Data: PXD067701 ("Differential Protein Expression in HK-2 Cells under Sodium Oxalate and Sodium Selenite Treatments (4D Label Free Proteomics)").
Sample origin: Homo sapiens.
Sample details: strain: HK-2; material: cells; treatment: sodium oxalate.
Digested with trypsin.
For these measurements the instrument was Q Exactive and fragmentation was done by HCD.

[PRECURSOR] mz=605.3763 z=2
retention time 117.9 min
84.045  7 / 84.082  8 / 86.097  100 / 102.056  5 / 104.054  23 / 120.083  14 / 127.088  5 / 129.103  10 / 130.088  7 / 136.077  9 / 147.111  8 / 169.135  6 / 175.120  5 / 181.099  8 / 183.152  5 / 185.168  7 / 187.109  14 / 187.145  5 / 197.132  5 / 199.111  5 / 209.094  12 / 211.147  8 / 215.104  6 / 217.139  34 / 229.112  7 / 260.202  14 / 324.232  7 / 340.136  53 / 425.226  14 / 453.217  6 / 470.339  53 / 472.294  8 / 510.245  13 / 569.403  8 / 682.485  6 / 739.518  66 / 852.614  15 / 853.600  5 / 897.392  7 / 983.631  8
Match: EPMIGLVPILK (confidence 99%)
Calculated mass: 1208.7203 Da
Precursor error: +14.7 ppm
Share of listed intensity explained: 70%
Taxon: Homo sapiens
Peptide ends: one end was not made by the enzyme
Peaks accounted for: 84.045: imm(E-18); 84.082: imm(K-17); 86.097: imm(L/I); 102.056: a1; 104.054: imm(M); 129.103: y1-18; 130.088: y1-17; 147.111: y1; 199.111: a2; 209.094: b2-18; 211.147: PI internal; 260.202: y2; 324.232: PIL internal; 340.136: b3-18; 453.217: b4-18; 470.339: y4; 510.245: b5-18; 569.403: y5; 682.485: y6; 739.518: y7; 983.631: y9